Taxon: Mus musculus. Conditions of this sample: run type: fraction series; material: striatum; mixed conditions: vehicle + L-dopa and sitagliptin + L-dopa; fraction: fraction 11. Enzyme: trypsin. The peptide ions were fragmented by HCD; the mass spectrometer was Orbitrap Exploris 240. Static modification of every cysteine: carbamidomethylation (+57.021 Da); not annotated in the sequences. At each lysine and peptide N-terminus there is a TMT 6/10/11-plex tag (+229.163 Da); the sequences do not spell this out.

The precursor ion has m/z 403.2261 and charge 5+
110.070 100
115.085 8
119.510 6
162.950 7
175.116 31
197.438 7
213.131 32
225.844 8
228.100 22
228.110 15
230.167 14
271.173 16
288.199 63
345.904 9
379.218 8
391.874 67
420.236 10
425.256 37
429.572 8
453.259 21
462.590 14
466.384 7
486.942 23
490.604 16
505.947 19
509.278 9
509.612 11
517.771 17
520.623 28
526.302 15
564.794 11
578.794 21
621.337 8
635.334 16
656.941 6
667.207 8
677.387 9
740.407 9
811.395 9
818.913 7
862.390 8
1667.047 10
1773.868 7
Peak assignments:
175.116: y1 +R
288.199: y2 +I
425.256: y3 +H
213.131: y3²⁺
526.302: y4 +T
379.218: b4²⁺
391.874: b7³⁺ +MER
429.572: b8³⁺ +I
462.590: b9³⁺ +V
271.173: y2-NH3
509.278: y4-NH3
740.407: b4-NH3
578.794: b7-NH3²⁺
635.334: b8-NH3²⁺
110.070: imm H
230.167: whole tag
Call: LREEMERIVTTHIR, near certain
PTMs: only the fixed ones
Precursor mass error: -12.8 ppm
Share of listed intensity explained: 59%
Bond coverage: 8 of 13
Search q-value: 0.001
Protein: Dynamin-1 (Dnm1, P39053)
Position in protein: 452-465